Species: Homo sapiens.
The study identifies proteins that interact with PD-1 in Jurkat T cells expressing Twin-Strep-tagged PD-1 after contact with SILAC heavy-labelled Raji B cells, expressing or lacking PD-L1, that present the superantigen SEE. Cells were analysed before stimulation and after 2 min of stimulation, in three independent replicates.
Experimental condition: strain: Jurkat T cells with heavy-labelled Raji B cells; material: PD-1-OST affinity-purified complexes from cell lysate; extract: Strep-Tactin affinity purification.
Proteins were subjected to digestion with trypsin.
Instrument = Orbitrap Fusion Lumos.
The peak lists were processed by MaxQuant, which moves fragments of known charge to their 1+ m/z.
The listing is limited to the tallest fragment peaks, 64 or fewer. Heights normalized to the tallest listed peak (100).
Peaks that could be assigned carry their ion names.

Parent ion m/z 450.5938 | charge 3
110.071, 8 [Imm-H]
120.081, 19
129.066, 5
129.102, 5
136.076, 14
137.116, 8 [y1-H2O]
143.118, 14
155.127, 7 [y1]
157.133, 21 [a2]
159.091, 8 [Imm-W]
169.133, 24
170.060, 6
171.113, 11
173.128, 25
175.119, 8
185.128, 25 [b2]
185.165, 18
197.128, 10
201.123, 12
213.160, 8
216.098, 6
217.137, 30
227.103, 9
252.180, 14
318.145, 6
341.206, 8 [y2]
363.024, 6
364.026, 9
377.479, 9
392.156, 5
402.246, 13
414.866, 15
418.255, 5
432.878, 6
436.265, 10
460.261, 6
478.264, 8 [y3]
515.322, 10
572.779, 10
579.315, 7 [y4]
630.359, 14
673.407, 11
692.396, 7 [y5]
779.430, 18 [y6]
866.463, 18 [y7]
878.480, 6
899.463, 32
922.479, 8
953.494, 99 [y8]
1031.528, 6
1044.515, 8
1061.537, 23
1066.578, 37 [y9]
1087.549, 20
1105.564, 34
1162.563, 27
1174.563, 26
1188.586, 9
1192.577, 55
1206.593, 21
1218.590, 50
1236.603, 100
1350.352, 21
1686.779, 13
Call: LAVLSSSLTHWK[+8.0142] - firm, 99%
Formula: C56[13C]6H100N14[15N]2O17 | Theoretical neutral mass: 1348.7594 Da | Precursor mass error: +0.1 ppm | Explained intensity: 25% | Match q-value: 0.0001 | Taxon: Homo sapiens | Residues whose order the peaks leave open: L1-A2